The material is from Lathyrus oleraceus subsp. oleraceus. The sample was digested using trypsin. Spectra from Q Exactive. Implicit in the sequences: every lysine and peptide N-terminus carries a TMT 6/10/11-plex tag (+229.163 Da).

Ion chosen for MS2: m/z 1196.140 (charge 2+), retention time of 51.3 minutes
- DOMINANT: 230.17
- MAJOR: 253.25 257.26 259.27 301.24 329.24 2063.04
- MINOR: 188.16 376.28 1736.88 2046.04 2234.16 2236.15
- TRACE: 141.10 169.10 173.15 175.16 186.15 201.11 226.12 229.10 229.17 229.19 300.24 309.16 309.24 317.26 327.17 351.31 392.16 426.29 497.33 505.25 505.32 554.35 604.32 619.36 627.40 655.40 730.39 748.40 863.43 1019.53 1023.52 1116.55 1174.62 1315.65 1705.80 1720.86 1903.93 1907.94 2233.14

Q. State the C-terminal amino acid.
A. K = lysine.

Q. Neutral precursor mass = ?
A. Taking the proton mass 1.00728 off the m/z and then multiplying by 2 gives 2390.265 Da.

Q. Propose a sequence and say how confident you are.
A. VPAGTPMYLVNRDENEK (near certain)

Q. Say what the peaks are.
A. [(141.10, "internal-PA-CO"), (169.10, "internal-PA"), (201.11, "internal-PM-CO"), (226.12, "internal-PAG"), (229.10, "internal-PM"), (230.17, "cleaved tag"), (301.24, "a1"), (327.17, "internal-PAGT"), (329.24, "b1"), (376.28, "y1"), (392.16, "internal-PMY"), (426.29, "b2"), (497.33, "b3"), (505.25, "internal-PMYL"), (505.32, "y2"), (554.35, "b4"), (604.32, "internal-PMYLV"), (619.36, "y3"), (627.40, "a5"), (655.40, "b5"), (730.39, "y4-H2O"), (748.40, "y4"), (863.43, "y5"), (1019.53, "y6"), (1116.55, "y7-NH3"), (1736.88, "y12"), (2063.04, "y16")]

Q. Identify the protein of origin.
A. p54 protein (p54, O49927, Pisum sativum), residues 182 to 198.